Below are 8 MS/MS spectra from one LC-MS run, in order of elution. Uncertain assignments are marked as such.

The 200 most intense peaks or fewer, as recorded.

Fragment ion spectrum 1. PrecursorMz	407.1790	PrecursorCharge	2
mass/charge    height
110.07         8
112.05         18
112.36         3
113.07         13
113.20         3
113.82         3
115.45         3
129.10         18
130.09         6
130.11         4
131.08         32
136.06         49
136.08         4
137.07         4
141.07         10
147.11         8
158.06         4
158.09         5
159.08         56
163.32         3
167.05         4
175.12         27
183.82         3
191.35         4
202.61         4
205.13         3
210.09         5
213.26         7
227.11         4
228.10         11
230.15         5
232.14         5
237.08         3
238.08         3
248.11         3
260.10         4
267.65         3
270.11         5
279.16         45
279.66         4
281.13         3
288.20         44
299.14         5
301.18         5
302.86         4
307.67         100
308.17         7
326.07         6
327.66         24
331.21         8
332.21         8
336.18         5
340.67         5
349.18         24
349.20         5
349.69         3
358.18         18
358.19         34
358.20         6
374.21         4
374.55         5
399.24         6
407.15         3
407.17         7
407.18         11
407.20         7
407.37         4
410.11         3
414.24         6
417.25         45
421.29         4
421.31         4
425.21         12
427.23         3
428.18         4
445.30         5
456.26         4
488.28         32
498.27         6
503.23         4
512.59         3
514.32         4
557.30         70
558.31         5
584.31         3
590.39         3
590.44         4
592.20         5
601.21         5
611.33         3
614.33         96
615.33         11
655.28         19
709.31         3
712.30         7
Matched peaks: 131.08 [a2] | 141.07 [b2-18] | 158.09 [y1-17] | 159.08 [b2] | 175.12 [y1] | 228.10 [b3-98] | 279.16 [y5-98^2] | 279.66 [y5-98^2+i] | 288.20 [y2] | 299.14 [b4-98] | 307.67 [y6-98^2] | 308.17 [y6-98^2+i] | 326.07 [b3] | 358.19 [parent-98^2] | 399.24 [y3-18] | 407.18 [parent^2] | 417.25 [y3] | 428.18 [b5-98] | 488.28 [y4] | 557.30 [y5-98] | 558.31 [y5-98+i] | 614.33 [y6-98] | 615.33 [y6-98+i] | 655.28 [y5] | 712.30 [y6]
Putative peptide: TGS(ph)AELR
Chance of being right: 75%
Next best: TGS(ph)AEIR, 20%
The I/L forms fit the peaks equally well.

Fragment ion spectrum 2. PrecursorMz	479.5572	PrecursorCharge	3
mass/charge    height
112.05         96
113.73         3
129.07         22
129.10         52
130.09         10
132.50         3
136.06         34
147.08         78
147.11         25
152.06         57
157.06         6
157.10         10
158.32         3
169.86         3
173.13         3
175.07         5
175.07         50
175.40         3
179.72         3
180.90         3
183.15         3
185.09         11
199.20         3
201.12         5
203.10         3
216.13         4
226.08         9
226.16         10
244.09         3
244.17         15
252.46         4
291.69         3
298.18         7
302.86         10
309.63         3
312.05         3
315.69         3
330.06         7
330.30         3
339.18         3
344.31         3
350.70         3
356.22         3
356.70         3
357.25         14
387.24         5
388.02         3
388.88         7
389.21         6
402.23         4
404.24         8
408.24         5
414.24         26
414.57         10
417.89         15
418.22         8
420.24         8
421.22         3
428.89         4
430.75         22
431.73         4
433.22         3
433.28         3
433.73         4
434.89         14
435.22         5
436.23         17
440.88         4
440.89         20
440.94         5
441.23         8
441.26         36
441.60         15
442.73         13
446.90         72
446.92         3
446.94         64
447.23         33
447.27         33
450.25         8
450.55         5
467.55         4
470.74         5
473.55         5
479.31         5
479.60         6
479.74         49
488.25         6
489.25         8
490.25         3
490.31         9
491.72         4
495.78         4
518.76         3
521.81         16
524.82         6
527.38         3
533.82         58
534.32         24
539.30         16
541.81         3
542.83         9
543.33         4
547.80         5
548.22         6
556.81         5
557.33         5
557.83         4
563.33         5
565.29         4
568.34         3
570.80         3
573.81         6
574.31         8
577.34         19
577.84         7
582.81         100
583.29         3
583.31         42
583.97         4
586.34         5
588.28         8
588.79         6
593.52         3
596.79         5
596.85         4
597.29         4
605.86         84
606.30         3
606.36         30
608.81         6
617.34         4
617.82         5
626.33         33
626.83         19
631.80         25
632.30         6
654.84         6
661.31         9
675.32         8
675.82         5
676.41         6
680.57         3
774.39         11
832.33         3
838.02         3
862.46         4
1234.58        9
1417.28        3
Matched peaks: 129.10 [y1-18] | 130.09 [y1-17] | 147.08 [a2] | 147.11 [y1] | 157.06 [b2-18] | 175.07 [b2] | 244.09 [b3-18] | 291.69 [y5-98^2] | 357.25 [y3] | 431.73 [y7-98^2] | 446.90 [parent-98^3] | 447.23 [parent-98^3+i] | 450.55 [y11^3] | 473.55 [parent-18^3] | 491.72 [b9-98^2] | 495.78 [y8-98^2] | 539.30 [y9-98^2] | 565.29 [KLS(ph)R internal] | 582.81 [y10-98^2] | 583.31 [y10-98^2+i] | 588.28 [y9^2] | 588.79 [y9^2+i] | 596.79 [b11-98^2] | 597.29 [b11-98^2+i] | 626.33 [y11-98^2] | 626.83 [y11-98^2+i] | 631.80 [y10^2] | 632.30 [y10^2+i] | 675.32 [y11^2] | 675.82 [y11^2+i] | 862.46 [y7-98]
Putative peptide: SSSSKLS(ph)RS(ph)PLK
Chance of being right: 98%
Molecular formula: C53H99N17O25P2
Precursor mass error: +1.7 ppm
Species: Homo sapiens
Residues whose order the peaks leave open: S4-S9, P10-L11

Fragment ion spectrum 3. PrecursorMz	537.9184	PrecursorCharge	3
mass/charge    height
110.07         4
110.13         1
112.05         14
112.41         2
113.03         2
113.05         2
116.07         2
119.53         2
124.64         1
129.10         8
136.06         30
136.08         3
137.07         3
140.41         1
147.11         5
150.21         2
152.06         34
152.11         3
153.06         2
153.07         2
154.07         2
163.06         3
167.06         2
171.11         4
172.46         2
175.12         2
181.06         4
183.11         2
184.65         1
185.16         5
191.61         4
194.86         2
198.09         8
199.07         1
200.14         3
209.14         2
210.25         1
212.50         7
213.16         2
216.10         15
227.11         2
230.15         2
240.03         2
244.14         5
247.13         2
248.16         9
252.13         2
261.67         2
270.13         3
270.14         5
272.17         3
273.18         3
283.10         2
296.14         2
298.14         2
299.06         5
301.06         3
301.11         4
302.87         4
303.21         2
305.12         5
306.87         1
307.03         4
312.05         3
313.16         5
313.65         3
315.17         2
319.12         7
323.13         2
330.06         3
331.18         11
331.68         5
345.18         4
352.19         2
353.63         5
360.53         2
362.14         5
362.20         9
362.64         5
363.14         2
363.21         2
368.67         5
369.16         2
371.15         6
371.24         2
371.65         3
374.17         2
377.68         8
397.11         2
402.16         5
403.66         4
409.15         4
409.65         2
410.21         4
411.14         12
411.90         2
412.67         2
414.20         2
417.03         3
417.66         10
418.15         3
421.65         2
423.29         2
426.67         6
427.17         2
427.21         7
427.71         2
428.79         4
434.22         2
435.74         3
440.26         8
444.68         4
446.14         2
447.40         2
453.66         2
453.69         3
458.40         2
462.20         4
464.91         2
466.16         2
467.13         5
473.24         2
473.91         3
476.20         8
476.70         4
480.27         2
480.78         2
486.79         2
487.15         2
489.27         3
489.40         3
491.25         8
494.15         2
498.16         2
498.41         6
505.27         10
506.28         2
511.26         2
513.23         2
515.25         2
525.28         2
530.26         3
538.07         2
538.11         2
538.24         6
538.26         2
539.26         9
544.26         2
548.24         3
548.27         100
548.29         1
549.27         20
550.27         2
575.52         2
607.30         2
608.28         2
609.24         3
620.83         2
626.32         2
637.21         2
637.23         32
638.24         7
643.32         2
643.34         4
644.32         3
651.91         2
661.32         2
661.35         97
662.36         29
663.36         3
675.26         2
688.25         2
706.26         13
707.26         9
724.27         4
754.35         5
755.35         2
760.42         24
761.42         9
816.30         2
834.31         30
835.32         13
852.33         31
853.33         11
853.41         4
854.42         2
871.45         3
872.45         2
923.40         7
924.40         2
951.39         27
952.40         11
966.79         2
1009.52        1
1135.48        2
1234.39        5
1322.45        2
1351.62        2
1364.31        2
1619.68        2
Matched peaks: 116.07 [y2-17^2] | 129.10 [y1-18] | 147.11 [y1] | 171.11 [IG internal] | 185.16 [VI-28 internal] | 198.09 [SQ-18 internal] | 213.16 [VI internal] | 216.10 [SQ internal] | 227.11 [b2-17] | 230.15 [y2-18] | 244.14 [b2] | 248.16 [y2] | 270.13 [b5-98^2] | 283.10 [GEN-18 internal] | 301.11 [GEN internal] | 313.16 [b3-98] | 313.65 [b6-98^2] | 315.17 [SQV internal] | 319.12 [b5^2] | 331.18 [y6^2] | 331.68 [y6^2+i] | 345.18 [y3-17] | 353.63 [b6-18^2] | 362.20 [y3] | 362.64 [b6^2] | 363.14 [b6^2+i] | 363.21 [y3+i] | 377.68 [b7-98^2] | 402.16 [GENT internal] | 410.21 [b4-98] | 411.14 [b3] | 414.20 [IGEN internal] | 417.66 [b7-18^2] | 418.15 [b7-17^2] | 426.67 [b7^2] | 427.17 [b7^2+i] | 427.21 [b8-98^2] | 427.71 [b8-98^2+i] | 435.74 [y8-18^2] | 473.24 [y4-18] | 476.20 [b8^2] | 476.70 [b8^2+i] | 491.25 [y4] | 530.26 [y5-18] | 548.27 [y5] | 549.27 [y5+i] | 550.27 [y5+2i] | 609.24 [a5] | 637.23 [b5] | 638.24 [b5+i] | 643.34 [y6-18] | 644.32 [y6-17] | 661.35 [y6] | 662.36 [y6+i] | 663.36 [y6+2i] | 706.26 [b6-18] | 707.26 [b6-18+i] | 724.27 [b6] | 754.35 [b7-98] | 755.35 [b7-98+i] | 760.42 [y7] | 761.42 [y7+i] | 834.31 [b7-18] | 835.32 [b7-18+i] | 852.33 [b7] | 853.33 [b7+i] | 853.41 [b8-98] | 854.42 [b8-98+i] | 871.45 [y8-17] | 872.45 [y8-17+i] | 923.40 [a8] | 924.40 [a8+i] | 951.39 [b8] | 952.40 [b8+i]
Putative peptide: SRS(ph)PESQVIGENTK
Chance of being right: 99%
Molecular formula: C62H107N20O28P
Precursor mass error: +2.0 ppm
Species: Homo sapiens
Residues whose order the peaks leave open: S1-R2, P4-E5

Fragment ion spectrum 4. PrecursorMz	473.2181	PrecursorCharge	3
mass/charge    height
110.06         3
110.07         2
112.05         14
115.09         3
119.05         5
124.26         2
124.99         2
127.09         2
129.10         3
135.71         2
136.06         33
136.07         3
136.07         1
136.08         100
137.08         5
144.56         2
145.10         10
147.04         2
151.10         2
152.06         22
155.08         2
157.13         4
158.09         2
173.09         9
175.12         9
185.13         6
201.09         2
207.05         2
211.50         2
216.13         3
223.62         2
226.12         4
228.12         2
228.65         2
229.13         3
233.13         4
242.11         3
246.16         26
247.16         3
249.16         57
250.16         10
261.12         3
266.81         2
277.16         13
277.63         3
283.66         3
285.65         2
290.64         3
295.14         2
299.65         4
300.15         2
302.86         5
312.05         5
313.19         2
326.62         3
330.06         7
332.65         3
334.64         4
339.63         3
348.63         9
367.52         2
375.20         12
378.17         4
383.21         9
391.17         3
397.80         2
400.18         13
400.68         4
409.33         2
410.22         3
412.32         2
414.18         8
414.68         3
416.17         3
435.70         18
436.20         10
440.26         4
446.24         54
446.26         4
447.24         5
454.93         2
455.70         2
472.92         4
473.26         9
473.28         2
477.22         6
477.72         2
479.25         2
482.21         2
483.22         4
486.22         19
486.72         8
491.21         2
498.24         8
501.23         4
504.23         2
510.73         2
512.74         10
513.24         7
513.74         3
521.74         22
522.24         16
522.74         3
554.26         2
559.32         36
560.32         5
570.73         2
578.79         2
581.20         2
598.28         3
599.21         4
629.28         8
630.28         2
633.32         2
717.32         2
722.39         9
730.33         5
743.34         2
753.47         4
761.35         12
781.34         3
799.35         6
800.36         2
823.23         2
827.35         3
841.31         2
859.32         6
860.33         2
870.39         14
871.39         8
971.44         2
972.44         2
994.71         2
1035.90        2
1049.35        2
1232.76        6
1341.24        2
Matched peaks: 136.08 [imm. Y] | 137.08 [imm. Y+i] | 157.13 [LA-28 internal] | 158.09 [y1-17] | 173.09 [AE-28 internal] | 175.12 [y1] | 185.13 [LA internal] | 201.09 [AE internal] | 216.13 [b2] | 223.62 [y4^2] | 229.13 [y2-17] | 233.13 [PY-28 internal] | 246.16 [y2] | 247.16 [y2+i] | 249.16 [YL-28 internal] | 250.16 [YL-28 internal+i] | 261.12 [PY internal] | 277.16 [YL internal] | 299.65 [b6-98^2] | 300.15 [b6-98^2+i] | 339.63 [b6-18^2] | 348.63 [b6^2] | 375.20 [y3] | 400.18 [b4-98] | 410.22 [y7^2] | 446.24 [y4] | 447.24 [y4+i] | 501.23 [b5-98] | 559.32 [y5] | 560.32 [y5+i] | 581.20 [b5-18] | 598.28 [b6-98] | 599.21 [b5] | 722.39 [y6] | 761.35 [b7-98] | 841.31 [b7-18] | 859.32 [b7] | 860.33 [b7+i]
Putative peptide: SKS(ph)DTPYLAEAR
Chance of being right: 80%
Next best: SKSDT(ph)PYLAEAR, 15%
These differ only in where the modification sits.
Species: Homo sapiens

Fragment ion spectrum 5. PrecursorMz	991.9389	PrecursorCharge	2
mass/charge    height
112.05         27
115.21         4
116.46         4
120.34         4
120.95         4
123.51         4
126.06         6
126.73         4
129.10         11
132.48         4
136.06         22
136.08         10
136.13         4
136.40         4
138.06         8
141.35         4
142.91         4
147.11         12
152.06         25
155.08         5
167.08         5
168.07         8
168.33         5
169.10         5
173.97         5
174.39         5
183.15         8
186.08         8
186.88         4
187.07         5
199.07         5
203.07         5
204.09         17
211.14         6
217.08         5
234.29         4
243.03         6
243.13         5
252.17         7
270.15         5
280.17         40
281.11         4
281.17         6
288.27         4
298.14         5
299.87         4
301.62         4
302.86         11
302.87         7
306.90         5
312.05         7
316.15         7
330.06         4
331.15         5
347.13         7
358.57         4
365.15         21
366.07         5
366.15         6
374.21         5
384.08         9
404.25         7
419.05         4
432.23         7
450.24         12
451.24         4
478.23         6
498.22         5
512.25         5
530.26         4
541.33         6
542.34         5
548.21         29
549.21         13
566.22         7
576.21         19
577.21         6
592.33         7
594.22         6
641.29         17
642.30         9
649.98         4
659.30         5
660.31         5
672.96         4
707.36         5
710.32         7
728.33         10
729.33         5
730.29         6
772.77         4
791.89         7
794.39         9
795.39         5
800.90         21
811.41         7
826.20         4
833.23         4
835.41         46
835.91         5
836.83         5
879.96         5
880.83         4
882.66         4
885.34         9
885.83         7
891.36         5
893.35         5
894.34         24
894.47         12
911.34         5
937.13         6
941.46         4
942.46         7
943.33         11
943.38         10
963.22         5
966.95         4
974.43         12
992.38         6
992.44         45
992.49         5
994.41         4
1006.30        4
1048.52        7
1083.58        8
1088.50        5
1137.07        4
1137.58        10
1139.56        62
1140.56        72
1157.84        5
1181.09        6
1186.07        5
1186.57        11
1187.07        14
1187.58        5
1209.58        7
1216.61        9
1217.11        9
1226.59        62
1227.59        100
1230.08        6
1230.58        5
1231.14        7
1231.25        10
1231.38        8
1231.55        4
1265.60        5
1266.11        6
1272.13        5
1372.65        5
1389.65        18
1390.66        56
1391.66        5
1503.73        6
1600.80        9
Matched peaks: 129.10 [y1-18] | 136.08 [imm. Y] | 147.11 [y1] | 199.07 [b2-18] | 217.08 [b2] | 366.07 [b3-18] | 374.21 [PLY internal] | 384.08 [b3] | 404.25 [y4] | 566.22 [a5] | 576.21 [b5-18] | 577.21 [b5-18+i] | 592.33 [y6] | 594.22 [b5] | 659.30 [b6-98] | 707.36 [y7] | 794.39 [y8] | 795.39 [y8+i] | 941.46 [y9] | 1139.56 [y11] | 1140.56 [y11+i] | 1226.59 [y12] | 1389.65 [y13]
Putative peptide: ESS(ph)PLYSPTFSDSTSAVK
Chance of being right: 95%
Molecular formula: C83H128N19O35P
Precursor mass error: +3.8 ppm
Species: Homo sapiens
Residues whose order the peaks leave open: E1-S2, P4-L5, P8-T9, S13-T14, S15-V17

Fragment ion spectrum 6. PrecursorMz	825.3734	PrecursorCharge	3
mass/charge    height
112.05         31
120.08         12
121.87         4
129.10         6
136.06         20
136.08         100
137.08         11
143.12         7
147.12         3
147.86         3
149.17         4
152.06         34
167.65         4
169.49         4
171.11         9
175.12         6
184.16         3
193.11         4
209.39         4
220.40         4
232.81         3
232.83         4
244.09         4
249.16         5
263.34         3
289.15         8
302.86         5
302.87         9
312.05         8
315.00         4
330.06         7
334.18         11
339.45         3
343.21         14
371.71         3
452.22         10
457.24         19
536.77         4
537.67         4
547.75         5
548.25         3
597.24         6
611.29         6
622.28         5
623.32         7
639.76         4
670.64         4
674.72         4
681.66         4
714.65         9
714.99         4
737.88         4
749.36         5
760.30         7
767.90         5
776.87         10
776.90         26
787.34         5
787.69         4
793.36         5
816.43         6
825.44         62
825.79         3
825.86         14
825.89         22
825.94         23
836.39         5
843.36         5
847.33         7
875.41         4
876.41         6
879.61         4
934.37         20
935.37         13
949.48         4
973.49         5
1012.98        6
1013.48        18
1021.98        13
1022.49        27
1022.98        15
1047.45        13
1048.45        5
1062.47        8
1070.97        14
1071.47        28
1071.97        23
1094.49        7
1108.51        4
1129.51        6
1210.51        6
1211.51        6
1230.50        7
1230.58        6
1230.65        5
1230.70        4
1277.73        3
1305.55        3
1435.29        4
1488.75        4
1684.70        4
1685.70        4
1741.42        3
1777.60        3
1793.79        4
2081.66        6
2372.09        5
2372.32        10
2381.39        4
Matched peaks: 136.08 [imm. Y] | 137.08 [imm. Y+i] | 143.12 [a2] | 171.11 [b2] | 175.12 [y1] | 334.18 [b3] | 343.21 [y3] | 457.24 [PGSSK internal] | 597.24 [y5] | 749.36 [y7-98] | 760.30 [y6] | 836.39 [y8-98] | 847.33 [y7] | 934.37 [y8] | 935.37 [y8+i] | 949.48 [y9-98] | 1021.98 [y19-98^2] | 1022.49 [y19-98^2+i] | 1022.98 [y19-98^2+2i] | 1047.45 [y9] | 1048.45 [y9+i] | 1062.47 [y19-17^2] | 1070.97 [y19^2] | 1071.47 [y19^2+i] | 1071.97 [y19^2+2i] | 1210.51 [y10] | 1211.51 [y10+i] | 1684.70 [y14] | 1685.70 [y14+i]
Putative peptide: GLYPGSSKPS(ph)PIYISSYSS(ph)PAR
Chance of being right: 75%
Next best: GLYPGSSKPS(ph)PIYISSYS(ph)SPAR, 15%
These differ only in where the modification sits.
Species: Homo sapiens

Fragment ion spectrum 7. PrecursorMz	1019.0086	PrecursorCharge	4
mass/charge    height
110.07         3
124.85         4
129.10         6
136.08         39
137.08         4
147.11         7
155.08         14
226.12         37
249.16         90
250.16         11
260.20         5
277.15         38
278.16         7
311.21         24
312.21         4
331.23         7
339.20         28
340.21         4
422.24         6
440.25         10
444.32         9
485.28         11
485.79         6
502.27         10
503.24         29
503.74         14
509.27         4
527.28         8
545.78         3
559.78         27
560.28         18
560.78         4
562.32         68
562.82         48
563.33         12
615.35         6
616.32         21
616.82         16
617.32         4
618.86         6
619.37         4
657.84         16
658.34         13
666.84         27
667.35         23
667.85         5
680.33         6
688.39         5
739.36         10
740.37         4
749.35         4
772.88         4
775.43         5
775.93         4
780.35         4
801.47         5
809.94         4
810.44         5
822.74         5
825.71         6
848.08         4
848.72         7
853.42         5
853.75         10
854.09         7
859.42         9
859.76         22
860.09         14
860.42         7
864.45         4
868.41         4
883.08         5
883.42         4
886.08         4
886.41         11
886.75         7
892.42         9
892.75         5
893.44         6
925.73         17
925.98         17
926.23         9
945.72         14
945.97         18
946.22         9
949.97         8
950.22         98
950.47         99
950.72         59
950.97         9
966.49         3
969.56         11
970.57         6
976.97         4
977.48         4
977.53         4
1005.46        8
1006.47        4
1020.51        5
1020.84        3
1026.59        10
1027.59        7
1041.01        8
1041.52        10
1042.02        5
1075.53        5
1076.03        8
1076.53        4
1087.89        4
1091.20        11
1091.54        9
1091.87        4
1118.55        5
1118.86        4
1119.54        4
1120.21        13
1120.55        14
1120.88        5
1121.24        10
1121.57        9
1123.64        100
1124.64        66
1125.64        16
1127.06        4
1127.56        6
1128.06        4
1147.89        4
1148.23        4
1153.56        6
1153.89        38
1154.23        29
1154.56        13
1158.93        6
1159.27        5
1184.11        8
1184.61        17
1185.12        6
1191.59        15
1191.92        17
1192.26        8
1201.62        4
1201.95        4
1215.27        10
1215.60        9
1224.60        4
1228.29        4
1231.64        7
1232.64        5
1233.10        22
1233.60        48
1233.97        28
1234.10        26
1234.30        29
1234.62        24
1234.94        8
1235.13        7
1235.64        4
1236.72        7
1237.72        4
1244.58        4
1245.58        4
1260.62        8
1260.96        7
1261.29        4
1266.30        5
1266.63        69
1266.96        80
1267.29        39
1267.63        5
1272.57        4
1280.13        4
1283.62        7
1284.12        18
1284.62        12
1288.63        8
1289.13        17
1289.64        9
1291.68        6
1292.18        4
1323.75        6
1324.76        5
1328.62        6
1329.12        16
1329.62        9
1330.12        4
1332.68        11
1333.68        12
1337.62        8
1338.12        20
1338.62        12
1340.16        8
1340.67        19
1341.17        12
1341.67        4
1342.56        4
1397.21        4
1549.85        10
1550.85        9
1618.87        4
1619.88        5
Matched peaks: 110.07 [imm. H] | 129.10 [y1-18] | 136.08 [imm. Y] | 137.08 [imm. Y+i] | 147.11 [y1] | 226.12 [PGA internal] | 249.16 [a2] | 250.16 [a2+i] | 260.20 [y2] | 277.15 [b2] | 278.16 [b2+i] | 331.23 [y3] | 339.20 [LPGA internal] | 340.21 [LPGA internal+i] | 440.25 [PGAIT internal] | 444.32 [y4] | 485.28 [y9^2] | 485.79 [y9^2+i] | 502.27 [b5] | 527.28 [PGAITS internal] | 562.32 [y11^2] | 562.82 [y11^2+i] | 563.33 [y11^2+2i] | 615.35 [b6] | 618.86 [y12^2] | 619.37 [y12^2+i] | 688.39 [y6] | 775.43 [y15^2] | 775.93 [y15^2+i] | 801.47 [y7] | 809.94 [y16-98^2] | 810.44 [y16-98^2+i] | 949.97 [y36^4] | 966.49 [y18^2] | 969.56 [y9] | 970.57 [y9+i] | 1026.59 [y10] | 1027.59 [y10+i] | 1118.55 [y21-17^2] | 1123.64 [y11] | 1124.64 [y11+i] | 1125.64 [y11+2i] | 1127.06 [y21^2] | 1127.56 [y21^2+i] | 1128.06 [y21^2+2i] | 1153.56 [y32^3] | 1184.11 [y23-98^2] | 1184.61 [y23-98^2+i] | 1185.12 [y23-98^2+2i] | 1224.60 [y23-17^2] | 1233.10 [y23^2] | 1233.60 [y23^2+i] | 1234.10 [y23^2+2i] | 1236.72 [y12] | 1237.72 [y12+i] | 1266.30 [y36^3] | 1283.62 [y24^2] | 1284.12 [y24^2+i] | 1284.62 [y24^2+2i] | 1323.75 [y13] | 1324.76 [y13+i] | 1340.16 [y25^2] | 1340.67 [y25^2+i] | 1341.17 [y25^2+2i] | 1341.67 [y25^2+3i] | 1549.85 [y15] | 1550.85 [y15+i] | 1618.87 [y16-98] | 1619.88 [y16-98+i]
Putative peptide: YLPGAITSPDEHILTPDSSFSKS(ph)PESLPGPALEDIAIK
Chance of being right: 45%
Next best: YLPGAITSPDEHILTPDSS(ph)FSKSPESLPGPALEDIAIK, 20%; YLPGAITSPDEHILTPDS(ph)SFSKSPESLPGPALEDIAIK, 20%; YLPGAITSPDEHILTPDSSFS(ph)KSPESLPGPALEDIAIK, 15%
These differ only in where the modification sits.
Species: Homo sapiens

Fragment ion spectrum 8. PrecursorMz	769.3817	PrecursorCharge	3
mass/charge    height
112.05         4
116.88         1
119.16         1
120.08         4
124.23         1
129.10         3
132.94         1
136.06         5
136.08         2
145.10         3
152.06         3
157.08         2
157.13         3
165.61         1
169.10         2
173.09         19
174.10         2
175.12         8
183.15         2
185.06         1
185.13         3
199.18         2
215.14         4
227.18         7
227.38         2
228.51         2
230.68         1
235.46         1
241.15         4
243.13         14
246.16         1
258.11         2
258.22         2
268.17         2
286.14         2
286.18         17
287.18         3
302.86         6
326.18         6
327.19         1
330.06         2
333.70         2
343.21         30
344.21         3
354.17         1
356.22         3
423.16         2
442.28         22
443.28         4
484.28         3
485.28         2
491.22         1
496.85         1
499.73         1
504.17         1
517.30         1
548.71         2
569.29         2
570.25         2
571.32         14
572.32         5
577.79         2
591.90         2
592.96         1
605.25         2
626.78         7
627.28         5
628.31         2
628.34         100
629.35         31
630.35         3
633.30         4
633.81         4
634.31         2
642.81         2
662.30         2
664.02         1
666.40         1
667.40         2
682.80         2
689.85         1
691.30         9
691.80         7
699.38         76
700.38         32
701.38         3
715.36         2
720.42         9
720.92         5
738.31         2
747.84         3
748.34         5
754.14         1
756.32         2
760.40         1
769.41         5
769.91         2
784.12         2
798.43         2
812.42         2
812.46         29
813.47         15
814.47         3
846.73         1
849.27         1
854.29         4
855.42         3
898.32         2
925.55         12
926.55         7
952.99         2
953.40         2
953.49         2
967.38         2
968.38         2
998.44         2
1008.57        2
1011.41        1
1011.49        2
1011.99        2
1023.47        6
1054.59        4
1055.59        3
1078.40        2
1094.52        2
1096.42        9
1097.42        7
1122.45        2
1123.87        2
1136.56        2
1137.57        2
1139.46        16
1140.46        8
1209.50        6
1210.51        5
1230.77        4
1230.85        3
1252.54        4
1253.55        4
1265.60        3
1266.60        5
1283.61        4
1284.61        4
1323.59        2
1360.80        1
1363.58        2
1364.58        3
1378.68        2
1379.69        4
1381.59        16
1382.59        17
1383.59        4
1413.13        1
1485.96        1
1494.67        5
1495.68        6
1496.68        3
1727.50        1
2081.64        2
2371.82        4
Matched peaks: 145.10 [a2] | 157.13 [AL-28 internal] | 169.10 [PA internal] | 173.09 [b2] | 174.10 [b2+i] | 175.12 [y1] | 185.13 [AL internal] | 199.18 [LL-28 internal] | 215.14 [EL-28 internal] | 227.18 [LL internal] | 243.13 [EL internal] | 246.16 [y2] | 258.11 [AGE internal] | 268.17 [b3-18] | 286.14 [PTS internal] | 286.18 [b3] | 287.18 [b3+i] | 326.18 [y3-17] | 327.19 [y3-17+i] | 343.21 [y3] | 344.21 [y3+i] | 356.22 [LEL internal] | 442.28 [y4] | 443.28 [y4+i] | 484.28 [b5] | 485.28 [b5+i] | 571.32 [y5] | 572.32 [y5+i] | 699.38 [y7] | 700.38 [y7+i] | 701.38 [y7+2i] | 715.36 [b8] | 812.46 [y8] | 813.47 [y8+i] | 814.47 [y8+2i] | 855.42 [b10-98] | 925.55 [y9] | 926.55 [y9+i] | 953.40 [b10] | 1054.59 [y10] | 1055.59 [y10+i] | 1139.46 [b12] | 1140.46 [b12+i] | 1252.54 [b13] | 1253.55 [b13+i] | 1283.61 [b14-98] | 1284.61 [b14-98+i] | 1363.58 [b14-18] | 1364.58 [b14-18+i] | 1381.59 [b14] | 1382.59 [b14+i] | 1383.59 [b14+2i] | 1494.67 [b15] | 1495.68 [b15+i] | 1496.68 [b15+2i]
Putative peptide: TALPTSGSS(ph)AGELELLAGEVPAR
Chance of being right: 85%
Next best: TALPTSGS(ph)SAGELELLAGEVPAR, 5%; TALPTS(ph)GSSAGELELLAGEVPAR, 5%
These differ only in where the modification sits.
Molecular formula: C95H161N26O38P
Precursor mass error: +1.3 ppm
Species: Homo sapiens
Residues whose order the peaks leave open: T1-A2, P4-T5, S6-S8, S9-A10, G11-E12, A17-G18

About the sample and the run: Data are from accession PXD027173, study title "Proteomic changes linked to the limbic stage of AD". The sample originates from Homo sapiens. Sample conditions: material: brain tissue, entorhinal cortex; clinical group: Alzheimer's disease (Braak stage III-IV); extract: Fe(III)-IMAC phosphopeptide enrichment. Proteins were proteolysed with trypsin. Acquisition details: instrument Q Exactive HF, fragmentation HCD.